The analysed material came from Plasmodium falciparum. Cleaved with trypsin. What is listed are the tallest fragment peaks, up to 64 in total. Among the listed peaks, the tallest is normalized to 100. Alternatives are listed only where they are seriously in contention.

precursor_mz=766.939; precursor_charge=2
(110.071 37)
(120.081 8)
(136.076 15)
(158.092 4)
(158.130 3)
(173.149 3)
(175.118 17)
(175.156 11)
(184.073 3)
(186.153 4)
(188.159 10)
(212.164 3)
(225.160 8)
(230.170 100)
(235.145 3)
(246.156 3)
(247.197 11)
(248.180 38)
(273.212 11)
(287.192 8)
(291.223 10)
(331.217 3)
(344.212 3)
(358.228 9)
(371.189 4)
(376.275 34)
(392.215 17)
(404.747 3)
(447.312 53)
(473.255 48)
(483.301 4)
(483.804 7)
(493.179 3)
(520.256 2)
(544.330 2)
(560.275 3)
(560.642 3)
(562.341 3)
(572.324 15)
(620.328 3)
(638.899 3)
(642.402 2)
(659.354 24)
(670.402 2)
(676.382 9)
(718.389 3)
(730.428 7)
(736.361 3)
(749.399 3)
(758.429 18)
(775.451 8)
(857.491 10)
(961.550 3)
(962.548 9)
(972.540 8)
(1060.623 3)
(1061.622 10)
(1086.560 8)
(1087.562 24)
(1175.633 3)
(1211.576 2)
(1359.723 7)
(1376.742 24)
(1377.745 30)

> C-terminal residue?
The residue is lysine (K).

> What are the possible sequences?
  (tmt)-GADVSVVNDAK(tmt) | 0.99

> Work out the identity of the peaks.
y1 376.275
y2 447.312
y3 562.341
y4 676.382
y5 775.451
y7 961.550
y8 1060.623
b1 287.192
b2 358.228
b3 473.255
b4 572.324
b5 659.354
b6 758.429
b7 857.491
b9 1086.560
y3-H2O 544.330
a6 730.428
intact tag 230.170